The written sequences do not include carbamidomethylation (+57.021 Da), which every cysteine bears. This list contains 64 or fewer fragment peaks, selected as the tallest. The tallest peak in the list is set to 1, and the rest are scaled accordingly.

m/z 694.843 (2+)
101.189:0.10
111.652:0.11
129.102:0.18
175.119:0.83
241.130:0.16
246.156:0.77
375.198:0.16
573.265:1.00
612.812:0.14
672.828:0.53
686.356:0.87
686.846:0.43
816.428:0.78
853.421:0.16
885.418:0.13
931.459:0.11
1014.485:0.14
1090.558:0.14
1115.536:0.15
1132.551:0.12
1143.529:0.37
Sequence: TREADAQLEEAR - good, 90%
Modified residues: none
Calculated mass: 1387.6692 Da
Intensity explained: 61%
Cleavages seen: 5 of 11
Protein: Cellulose-binding protein (FRAAL5914, Q0RDD0)
Position in protein: 104-115
Protein's organism: Frankia alni
Ions assigned:
| m/z | ion |
|---|---|
| 175.12 | y1 |
| 241.13 | b2-NH3 |
| 246.16 | y2 |
| 375.20 | y3 |
| 573.27 | b5 |
| 816.43 | y7 |
| 931.46 | y8 |
| 1014.49 | b9 |
| 1115.54 | a10 |
| 1143.53 | b10 |

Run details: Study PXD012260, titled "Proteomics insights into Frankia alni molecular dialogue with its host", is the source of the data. Species of origin: Frankia alni ACN14a. Sample details: strain: ACN14a. The enzyme used for digestion was trypsin. MS used: Q Exactive.